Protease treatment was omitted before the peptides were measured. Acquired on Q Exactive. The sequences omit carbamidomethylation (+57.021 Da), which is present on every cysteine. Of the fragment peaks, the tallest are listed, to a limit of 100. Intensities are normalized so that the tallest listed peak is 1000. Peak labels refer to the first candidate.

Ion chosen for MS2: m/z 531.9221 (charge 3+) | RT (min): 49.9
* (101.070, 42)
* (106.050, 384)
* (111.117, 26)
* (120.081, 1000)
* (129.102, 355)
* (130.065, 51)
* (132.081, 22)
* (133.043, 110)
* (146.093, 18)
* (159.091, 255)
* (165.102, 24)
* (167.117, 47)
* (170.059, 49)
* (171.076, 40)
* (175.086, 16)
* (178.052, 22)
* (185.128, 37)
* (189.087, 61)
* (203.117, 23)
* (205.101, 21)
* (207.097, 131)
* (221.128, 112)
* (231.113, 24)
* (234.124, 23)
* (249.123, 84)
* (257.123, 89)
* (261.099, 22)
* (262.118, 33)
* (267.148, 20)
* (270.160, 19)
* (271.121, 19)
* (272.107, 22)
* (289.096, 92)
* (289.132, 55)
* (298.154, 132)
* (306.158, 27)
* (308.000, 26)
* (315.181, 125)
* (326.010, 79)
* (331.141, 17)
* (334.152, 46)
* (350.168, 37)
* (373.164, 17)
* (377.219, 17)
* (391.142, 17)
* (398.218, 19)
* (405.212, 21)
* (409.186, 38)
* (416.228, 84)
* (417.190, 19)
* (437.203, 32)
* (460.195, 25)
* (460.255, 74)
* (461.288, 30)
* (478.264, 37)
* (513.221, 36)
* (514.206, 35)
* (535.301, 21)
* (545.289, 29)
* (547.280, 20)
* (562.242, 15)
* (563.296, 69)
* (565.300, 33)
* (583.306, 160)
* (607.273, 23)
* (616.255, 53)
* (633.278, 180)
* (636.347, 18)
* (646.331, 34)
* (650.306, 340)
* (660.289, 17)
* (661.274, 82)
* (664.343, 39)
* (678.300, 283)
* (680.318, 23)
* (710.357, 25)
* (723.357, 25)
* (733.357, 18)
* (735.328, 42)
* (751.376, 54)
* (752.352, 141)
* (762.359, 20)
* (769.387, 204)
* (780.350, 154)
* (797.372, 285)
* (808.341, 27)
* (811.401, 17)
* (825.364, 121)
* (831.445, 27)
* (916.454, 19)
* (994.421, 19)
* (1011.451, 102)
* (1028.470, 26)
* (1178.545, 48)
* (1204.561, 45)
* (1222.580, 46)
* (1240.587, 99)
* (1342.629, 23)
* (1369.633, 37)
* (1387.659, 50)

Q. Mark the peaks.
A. 106.050 = y1, 207.097 = y2, 583.306 = y5, 769.387 = y6, 916.454 = y7, 289.096 = b3, 417.190 = b4, 678.300 = b6, 825.364 = b7, 1011.451 = b8, 1240.587 = b10, 1387.659 = b11, 189.087 = y2-18, 437.203 = y4-18, 565.300 = y5-18, 751.376 = y6-18, 752.352 = y6-17, 513.221 = b5-18, 514.206 = b5-17, 660.289 = b6-18, 661.274 = b6-17, 331.141 = b6-17^2, 808.341 = b7-17, 994.421 = b8-17, 1222.580 = b10-18, 101.070 = a2, 261.099 = a3, 650.306 = a6, 797.372 = prec^2, 221.128 = TF-28 internal, 231.113 = TF-18 internal, 234.124 = NF-28 internal, 249.123 = TF internal, 262.118 = NF internal, 289.132 = CK internal, 306.158 = FW-28 internal, 315.181 = WK internal, 334.152 = FW internal, 350.168 = TFT internal, 377.219 = KTF internal, 398.218 = WKT-18 internal, 409.186 = NFF internal, 416.228 = WKT internal, 460.195 = GCKN internal, 478.264 = KTFT internal, 563.296 = FWKT internal, 120.081 = Imm-F, 133.043 = Imm-C(cam), 159.091 = Imm-W

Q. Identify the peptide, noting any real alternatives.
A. AGCKNFFWKTFTS
Assignment confidence: 0.99
Close rivals: nothing close

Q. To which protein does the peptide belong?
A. Somatostatin (SST, P61278, Homo sapiens), residues 103 to 115; it is shared, with other genes numbering 1.

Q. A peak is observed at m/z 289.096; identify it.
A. That's b3 at m/z 289.096, in other words the first 3 residues (AGC), charge 1+.

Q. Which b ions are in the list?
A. b3, b4, b6, b7, b8, b10 and b11.

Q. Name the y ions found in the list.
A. y1, y2, y5, y6 and y7.